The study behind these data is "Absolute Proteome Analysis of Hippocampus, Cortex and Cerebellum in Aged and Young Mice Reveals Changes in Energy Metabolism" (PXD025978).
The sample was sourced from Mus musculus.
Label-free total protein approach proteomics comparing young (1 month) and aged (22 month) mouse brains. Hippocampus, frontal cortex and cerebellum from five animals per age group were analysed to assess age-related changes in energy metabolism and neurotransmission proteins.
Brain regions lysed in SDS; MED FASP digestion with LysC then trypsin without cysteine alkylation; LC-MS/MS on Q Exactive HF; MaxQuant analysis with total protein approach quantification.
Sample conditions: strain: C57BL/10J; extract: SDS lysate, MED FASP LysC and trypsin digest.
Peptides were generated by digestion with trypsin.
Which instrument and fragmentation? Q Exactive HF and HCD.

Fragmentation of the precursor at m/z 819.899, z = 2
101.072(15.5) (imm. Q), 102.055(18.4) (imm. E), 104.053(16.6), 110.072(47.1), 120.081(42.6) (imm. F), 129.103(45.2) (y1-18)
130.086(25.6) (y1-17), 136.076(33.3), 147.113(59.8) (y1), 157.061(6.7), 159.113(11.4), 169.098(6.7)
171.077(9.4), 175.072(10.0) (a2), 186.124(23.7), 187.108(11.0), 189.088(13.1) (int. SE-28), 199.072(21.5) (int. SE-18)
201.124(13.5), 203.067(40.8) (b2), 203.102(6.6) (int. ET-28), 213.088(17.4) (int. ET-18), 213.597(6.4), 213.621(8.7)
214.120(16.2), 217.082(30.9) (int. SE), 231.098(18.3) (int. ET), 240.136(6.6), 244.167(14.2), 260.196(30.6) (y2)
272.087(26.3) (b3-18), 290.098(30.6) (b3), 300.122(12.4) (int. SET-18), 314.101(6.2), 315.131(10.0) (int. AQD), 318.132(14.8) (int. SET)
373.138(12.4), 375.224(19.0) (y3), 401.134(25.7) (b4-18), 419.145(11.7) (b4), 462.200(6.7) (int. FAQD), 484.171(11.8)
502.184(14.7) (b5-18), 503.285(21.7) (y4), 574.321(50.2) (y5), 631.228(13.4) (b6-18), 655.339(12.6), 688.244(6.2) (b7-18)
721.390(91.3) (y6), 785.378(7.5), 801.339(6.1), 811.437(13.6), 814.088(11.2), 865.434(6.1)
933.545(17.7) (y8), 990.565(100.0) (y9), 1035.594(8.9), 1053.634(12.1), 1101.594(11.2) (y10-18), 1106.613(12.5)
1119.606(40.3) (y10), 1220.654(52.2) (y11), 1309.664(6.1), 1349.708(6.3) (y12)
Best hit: SDSETEGLVFAQDLK, probability 99%
PTMs: none
Share of listed intensity explained: 73%
Cleavages seen: 12 of 14
Protein match: Band 4.1-like protein 1 (Epb41l1, Q9Z2H5)
Position in protein: 648-662
Organism: Mus musculus
Stretches of unproven order: S1-D2, L8-V9